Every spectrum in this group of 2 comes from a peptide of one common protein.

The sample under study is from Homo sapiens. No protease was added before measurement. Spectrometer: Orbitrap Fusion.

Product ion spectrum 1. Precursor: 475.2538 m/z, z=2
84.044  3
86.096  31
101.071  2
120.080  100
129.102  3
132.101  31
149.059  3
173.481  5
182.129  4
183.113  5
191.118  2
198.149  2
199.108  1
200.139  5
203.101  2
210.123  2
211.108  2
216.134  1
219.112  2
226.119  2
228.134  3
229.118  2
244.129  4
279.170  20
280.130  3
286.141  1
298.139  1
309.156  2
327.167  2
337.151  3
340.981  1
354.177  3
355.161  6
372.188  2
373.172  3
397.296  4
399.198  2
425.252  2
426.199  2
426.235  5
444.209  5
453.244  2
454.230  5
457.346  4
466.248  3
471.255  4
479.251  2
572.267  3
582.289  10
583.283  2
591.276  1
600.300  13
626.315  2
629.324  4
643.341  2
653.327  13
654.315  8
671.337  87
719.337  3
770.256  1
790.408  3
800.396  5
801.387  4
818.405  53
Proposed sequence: QVSGVEAFL
Confidence: confident, 99%
Peak identities:
120.080  imm. F
671.337  b7
818.405  b8
86.096  imm. L/I
132.101  y1
279.170  y2
653.327  b7-18
600.300  b6
582.289  b6-18
654.315  b7-17
355.161  b4-17
800.396  b8-18
454.230  b5-17
200.139  a2
471.255  b5
244.129  VSG internal
466.248  precursor-18^2
373.172  SGVE internal
790.408  a8
228.134  b2
354.177  b4-18
84.044  imm. E-18
219.112  AF internal
643.341  a7
211.108  b2-17
101.071  a1
191.118  AF-28 internal
453.244  b5-18
372.188  b4
210.123  b2-18
479.251  y4
229.118  VE internal
226.119  VSG-18 internal
286.141  GVE internal
298.139  b3-17

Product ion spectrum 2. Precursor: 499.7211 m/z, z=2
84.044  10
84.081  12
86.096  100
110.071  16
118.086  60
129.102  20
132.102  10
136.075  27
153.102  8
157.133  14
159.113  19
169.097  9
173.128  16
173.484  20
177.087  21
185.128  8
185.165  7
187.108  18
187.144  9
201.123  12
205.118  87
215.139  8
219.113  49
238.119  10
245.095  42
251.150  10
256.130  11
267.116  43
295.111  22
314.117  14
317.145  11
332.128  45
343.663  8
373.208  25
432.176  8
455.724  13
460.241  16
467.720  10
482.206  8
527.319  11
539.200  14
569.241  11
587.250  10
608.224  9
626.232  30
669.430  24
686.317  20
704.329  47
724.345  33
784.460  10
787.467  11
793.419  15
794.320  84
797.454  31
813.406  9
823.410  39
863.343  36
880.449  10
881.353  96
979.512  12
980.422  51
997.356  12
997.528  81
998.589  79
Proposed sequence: YMPM(+15.99)SPASV
Confidence: confident, 99%
Peak identities:
881.353  b8
205.118  y2
794.320  b7
118.086  y1
704.329  y7
332.128  PM(+15.99)S internal
267.116  a2
863.343  b8-18
626.232  b5
136.075  imm. Y
373.208  y4
295.111  b2
686.317  y7-18
187.108  y2-18
460.241  y5
539.200  b4
314.117  PM(+15.99)S-18 internal
256.130  SPA internal
238.119  SPA-18 internal
587.250  PM(+15.99)SPAS internal
467.720  precursor-64^2
608.224  b5-18

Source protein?
Insulin receptor substrate 2 (IRS2, Q9Y4H2).

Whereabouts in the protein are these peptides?
YMPMSPASV (675-683), QVSGVEAFL (1113-1121).

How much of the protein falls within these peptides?
1% of the sequence (18 out of 1338 residues).